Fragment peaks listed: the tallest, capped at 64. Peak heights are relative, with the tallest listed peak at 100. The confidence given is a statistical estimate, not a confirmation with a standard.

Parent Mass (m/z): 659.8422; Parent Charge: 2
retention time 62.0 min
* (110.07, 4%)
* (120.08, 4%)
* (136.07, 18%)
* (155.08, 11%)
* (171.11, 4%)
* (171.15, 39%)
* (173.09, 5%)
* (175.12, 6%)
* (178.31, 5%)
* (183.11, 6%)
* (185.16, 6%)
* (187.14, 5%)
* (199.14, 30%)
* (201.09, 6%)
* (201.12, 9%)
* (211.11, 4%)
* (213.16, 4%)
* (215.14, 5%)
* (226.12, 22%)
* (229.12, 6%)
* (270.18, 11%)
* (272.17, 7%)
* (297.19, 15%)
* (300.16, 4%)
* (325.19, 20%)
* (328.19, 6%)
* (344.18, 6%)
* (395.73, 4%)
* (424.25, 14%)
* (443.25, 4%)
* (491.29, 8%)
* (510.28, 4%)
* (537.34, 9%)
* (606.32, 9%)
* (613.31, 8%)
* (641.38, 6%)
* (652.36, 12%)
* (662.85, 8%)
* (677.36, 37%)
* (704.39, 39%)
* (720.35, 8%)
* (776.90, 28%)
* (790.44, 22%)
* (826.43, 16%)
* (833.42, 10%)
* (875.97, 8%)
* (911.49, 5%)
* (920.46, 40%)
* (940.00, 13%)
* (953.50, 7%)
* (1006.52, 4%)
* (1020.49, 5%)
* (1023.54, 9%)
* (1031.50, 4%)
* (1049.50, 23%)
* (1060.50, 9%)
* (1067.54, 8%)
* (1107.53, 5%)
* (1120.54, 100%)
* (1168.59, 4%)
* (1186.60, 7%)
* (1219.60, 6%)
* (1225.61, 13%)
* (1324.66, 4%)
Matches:
  VVAESEPFWVR - 99%
PTMs: none; Formula: C62H91N15O17; Backbone bonds with an ion: 7 of 10; Observed mass: 1317.670 Da
Peak identities: y(1) +R at 175.12; y(5) at 704.39; y(6) +E at 833.42; y(7) +S at 920.46; y(8) +E at 1049.50; y(9) +A at 1120.54; y(10) +V at 1219.60; b(2) +VV at 199.14; b(3) +A at 270.18; y(5)-NH3++ at 344.18; y(8)-H2O at 1031.50; a(2) at 171.15; int VA at 171.11; int AE-CO at 173.09; int AE at 201.09; int VAE at 300.16; Imm-F at 120.08

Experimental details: The study covers Yarrowia lipolytica and Rhodotorula toruloides. Recorded for this sample: strain: IFO0880; material: cells; method: label-free data-dependent acquisition, Orbitrap Fusion Lumos. The digestion used trypsin. Fragmentation was carried out by HCD.